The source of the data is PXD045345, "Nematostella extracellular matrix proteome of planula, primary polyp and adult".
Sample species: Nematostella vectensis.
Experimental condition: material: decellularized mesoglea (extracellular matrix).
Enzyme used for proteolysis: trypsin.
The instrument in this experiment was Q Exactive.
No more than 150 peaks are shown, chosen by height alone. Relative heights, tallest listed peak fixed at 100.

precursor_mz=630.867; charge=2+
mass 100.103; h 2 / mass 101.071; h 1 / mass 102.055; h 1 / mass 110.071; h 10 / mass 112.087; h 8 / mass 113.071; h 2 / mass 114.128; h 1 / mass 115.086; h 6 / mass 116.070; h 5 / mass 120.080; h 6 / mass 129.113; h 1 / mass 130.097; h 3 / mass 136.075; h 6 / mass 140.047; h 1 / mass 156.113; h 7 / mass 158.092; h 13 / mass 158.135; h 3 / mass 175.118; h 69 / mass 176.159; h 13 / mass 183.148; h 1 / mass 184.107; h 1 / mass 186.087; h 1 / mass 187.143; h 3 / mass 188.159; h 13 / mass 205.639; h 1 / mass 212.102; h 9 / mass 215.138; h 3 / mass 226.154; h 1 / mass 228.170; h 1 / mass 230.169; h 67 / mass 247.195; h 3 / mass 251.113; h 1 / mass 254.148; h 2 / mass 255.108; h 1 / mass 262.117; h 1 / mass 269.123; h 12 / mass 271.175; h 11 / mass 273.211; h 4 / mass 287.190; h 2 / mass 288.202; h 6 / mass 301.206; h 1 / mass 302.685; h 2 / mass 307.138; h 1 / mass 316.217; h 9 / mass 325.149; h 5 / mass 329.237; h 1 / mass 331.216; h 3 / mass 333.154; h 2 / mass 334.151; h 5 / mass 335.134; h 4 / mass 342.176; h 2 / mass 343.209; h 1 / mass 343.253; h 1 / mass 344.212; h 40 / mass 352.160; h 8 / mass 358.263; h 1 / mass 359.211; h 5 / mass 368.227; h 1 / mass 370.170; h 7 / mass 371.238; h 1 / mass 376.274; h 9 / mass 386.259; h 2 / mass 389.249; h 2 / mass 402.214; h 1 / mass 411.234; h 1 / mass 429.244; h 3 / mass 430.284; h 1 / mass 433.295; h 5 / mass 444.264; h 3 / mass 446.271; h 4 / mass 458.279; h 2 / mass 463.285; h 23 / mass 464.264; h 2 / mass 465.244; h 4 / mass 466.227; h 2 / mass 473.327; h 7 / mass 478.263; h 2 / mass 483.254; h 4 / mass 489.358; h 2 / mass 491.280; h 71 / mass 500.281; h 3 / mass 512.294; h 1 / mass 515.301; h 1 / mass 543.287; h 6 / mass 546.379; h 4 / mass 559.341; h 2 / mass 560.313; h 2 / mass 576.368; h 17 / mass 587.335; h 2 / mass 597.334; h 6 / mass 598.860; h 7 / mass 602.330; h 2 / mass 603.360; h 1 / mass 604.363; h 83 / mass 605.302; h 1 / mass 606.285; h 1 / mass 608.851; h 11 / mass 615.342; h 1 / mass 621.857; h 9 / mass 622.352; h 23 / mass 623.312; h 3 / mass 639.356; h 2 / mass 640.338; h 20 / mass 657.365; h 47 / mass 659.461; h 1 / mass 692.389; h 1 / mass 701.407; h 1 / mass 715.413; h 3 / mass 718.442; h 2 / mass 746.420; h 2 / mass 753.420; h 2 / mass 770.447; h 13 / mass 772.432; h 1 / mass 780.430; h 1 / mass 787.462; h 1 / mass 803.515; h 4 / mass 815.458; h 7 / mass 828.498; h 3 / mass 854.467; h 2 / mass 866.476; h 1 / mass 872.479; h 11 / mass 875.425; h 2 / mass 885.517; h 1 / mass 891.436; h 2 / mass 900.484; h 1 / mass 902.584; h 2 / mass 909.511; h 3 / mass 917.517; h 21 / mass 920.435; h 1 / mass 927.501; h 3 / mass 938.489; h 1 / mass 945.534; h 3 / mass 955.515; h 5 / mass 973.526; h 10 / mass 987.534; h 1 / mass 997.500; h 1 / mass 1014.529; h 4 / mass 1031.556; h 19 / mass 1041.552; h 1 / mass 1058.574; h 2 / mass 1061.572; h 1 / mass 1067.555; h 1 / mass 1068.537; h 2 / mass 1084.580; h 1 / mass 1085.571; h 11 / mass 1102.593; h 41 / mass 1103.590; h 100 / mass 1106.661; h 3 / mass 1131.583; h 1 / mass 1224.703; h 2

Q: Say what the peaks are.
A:
112.087  imm R-17
120.080  imm F
129.113  imm R
158.092  y1-17
175.118  y1
184.107  internal PN-28
187.143  internal TL-28
212.102  internal PN
215.138  internal TL
230.169  tag ion
269.123  internal PNG
271.175  y2-17
288.202  y2
316.217  a1
344.212  b1
370.170  internal PNGT
371.238  y3-18
389.249  y3
429.244  y4-17
446.271  y4
463.285  a2
483.254  internal PNGTL
491.280  b2
543.287  y5-17
560.313  y5
576.368  a3
587.335  b3-17
604.363  b3
621.857  precursor-18^2
622.352  precursor-17^2
639.356  y6-18
640.338  y6-17
657.365  y6
753.420  y7-17
770.447  y7
787.462  a5
815.458  b5
854.467  b6-18
872.479  b6
900.484  y8-17
917.517  y8
945.534  a7
955.515  b7-18
973.526  b7

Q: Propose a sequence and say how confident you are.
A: {"[+229.1629]-NFIPNGTLR": "99%"}

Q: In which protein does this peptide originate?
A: PX domain-containing protein kinase-like protein (NEMVEDRAFT_v1g228135, A7RJF7), residues 225 to 233.

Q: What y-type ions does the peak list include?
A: y1, y2, y3, y4, y5, y6, y7 and y8.

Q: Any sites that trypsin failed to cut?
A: No.